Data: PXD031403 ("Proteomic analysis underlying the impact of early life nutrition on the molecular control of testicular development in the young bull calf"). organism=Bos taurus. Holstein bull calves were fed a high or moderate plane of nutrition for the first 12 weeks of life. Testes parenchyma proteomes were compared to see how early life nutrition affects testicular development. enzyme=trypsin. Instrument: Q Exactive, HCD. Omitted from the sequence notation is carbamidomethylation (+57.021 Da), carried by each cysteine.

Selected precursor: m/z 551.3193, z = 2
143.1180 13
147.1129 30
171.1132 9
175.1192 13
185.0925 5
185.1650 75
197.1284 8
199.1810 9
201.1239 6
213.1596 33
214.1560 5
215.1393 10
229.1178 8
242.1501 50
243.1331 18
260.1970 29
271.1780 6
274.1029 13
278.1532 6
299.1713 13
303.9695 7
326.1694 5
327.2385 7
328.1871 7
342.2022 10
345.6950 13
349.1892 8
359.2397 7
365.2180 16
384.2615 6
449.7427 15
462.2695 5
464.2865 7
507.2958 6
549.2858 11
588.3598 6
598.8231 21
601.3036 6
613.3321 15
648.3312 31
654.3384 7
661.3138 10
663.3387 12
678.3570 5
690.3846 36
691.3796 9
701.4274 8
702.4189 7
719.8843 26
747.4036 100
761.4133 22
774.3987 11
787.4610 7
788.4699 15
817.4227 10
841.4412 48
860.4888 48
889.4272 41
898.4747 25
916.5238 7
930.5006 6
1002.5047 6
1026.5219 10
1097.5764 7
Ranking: {"AGIIGPEVFAK": 0.99}
Mods: none
Calculated mass: 1100.6230 Da
Explained intensity: 30%
Cleavages seen: 6 of 10
Organism: Bos taurus
Observed mass: 1100.624 Da
Matched peaks: y1 (147.1129), y3 (365.2180), y4 (464.2865), y6 (690.3846), y6(2+) (345.6950), y7 (747.4036), y8 (860.4888), b3 (242.1501), y2-17 (201.1239), a3 (214.1560), internal PEV (326.1694)
Probable second peptide in the scan: LVLEVAQHLGESTVR [z=3] - y1 (175.1192), b2 (213.1596), y4 (462.2695), y6 (648.3312), y7 (761.4133), y8 (898.4747), y10 (1097.5764)